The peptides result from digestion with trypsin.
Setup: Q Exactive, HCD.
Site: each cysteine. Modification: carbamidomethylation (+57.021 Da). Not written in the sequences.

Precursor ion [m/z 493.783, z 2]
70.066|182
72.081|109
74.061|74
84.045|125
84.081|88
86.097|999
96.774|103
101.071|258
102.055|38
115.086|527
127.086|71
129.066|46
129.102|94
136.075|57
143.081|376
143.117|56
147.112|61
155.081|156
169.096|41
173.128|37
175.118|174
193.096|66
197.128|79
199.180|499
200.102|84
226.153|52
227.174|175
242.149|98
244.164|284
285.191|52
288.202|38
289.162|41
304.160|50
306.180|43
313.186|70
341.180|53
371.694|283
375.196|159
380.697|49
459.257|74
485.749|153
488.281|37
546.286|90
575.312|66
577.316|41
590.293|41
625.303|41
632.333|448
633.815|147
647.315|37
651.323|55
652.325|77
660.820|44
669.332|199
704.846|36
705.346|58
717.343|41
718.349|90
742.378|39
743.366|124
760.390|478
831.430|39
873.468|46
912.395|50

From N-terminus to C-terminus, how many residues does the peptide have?
Residue count: 9.

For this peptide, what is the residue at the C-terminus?
Arginine (R)

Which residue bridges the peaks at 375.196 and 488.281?
Peak-to-peak difference 113.085; matches leucine or isoleucine (L/I), residue mass 113.084.

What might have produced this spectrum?
LLQGSIAER
How sure: secure
Close rivals: nothing close

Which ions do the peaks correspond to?
84.045 imm. E-H2O; 86.097 imm. L/I; 101.071 imm. Q; 102.055 imm. E; 175.118 y1; 199.180 a2; 227.174 b2; 242.149 internal-LQ; 304.160 y2; 371.694 y7-H2O²⁺; 375.196 y3; 380.697 y7²⁺; 488.281 y4; 575.312 y5; 632.333 y6; 742.378 y7-H2O; 743.366 y7-NH3; 760.390 y7; 873.468 y8

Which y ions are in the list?
y1, y2, y3, y4, y5, y6, y7 and y8.

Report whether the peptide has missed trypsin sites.
It has none.

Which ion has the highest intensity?
The peak at m/z 86.097 comes from imm. L/I, that is, the immonium ion of leucine or isoleucine.